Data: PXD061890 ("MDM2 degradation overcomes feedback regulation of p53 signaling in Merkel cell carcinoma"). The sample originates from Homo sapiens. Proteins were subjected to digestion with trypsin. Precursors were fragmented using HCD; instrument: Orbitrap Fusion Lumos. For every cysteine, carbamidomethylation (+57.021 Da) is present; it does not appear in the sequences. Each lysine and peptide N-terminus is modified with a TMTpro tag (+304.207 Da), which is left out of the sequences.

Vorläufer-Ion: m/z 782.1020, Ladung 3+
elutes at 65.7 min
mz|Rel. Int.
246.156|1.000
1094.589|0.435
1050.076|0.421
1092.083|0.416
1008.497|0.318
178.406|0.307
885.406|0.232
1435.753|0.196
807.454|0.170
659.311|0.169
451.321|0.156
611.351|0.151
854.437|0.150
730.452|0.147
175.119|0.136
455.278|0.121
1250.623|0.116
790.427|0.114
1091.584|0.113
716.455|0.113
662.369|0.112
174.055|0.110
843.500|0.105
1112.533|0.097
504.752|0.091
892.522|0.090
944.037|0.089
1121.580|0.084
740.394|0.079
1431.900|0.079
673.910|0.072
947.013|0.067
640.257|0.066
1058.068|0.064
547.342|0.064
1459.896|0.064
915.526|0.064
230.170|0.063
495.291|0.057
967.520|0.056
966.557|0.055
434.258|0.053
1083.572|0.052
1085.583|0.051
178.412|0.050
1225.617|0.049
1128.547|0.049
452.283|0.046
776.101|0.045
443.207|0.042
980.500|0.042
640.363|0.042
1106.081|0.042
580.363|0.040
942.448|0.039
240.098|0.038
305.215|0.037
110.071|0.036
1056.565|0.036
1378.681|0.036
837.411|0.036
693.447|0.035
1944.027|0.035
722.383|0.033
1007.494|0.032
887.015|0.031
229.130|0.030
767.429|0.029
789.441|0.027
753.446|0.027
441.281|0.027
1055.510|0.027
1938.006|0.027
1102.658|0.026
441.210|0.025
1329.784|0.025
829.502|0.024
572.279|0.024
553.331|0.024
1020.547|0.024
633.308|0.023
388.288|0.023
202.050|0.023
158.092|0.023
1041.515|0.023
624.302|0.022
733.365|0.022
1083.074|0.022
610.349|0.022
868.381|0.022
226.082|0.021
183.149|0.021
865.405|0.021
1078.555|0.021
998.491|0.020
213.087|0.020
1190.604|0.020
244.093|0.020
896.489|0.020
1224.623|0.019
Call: FTSLRPLLGGIPESGGPDAR
Posterior probability: 99%
Modified residues: only the fixed ones
Elemental formula: C98[13C]7H171N27[15N]2O31
Theoretical neutral mass: 2343.2871 Da
Precursor error: -1.3 ppm
Cleavages seen: 16 of 19
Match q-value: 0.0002
Protein match: Nurim (NRM, Q8IXM6)
Position in protein: 28-47
Measured neutral mass: 2343.284 Da
Order not shown by the fragments: P6-L7, P12-E13, P17-D18
Interpreted peaks:
- 175.119: y1 +R
- 246.156: y2 +A
- 572.279: y6
- 659.311: y7 +S
- 885.406: y9 +PE
- 443.207: y9++
- 998.491: y10 +I
- 1055.510: y11 +G
- 1112.533: y12 +G
- 1225.617: y13 +L
- 1435.753: y15 +PL
- 896.489: y18++ +SLR
- 947.013: y19++ +T
- 452.283: b1 +F
- 553.331: b2 +T
- 640.363: b3 +S
- 753.446: b4 +L
- 455.278: b5++ +R
- 673.910: b10++
- 1459.896: b11 +I
- 730.452: b11++
- 843.500: b13++ +PE
- 887.015: b14++ +S
- 915.526: b15++ +G
- 944.037: b16++ +G
- 1050.076: b18++ +PD
- 158.092: y1-NH3
- 229.130: y2-NH3
- 441.210: y4-NH3
- 868.381: y9-NH3
- 892.522: b5-NH3
- 495.291: b6-NH3++
- 1102.658: b7-NH3
- 1329.784: b10-NH3
- 1431.900: a11
- 776.101: precursor-H2O+++
- 213.087: internal PD
- 305.215: tag ion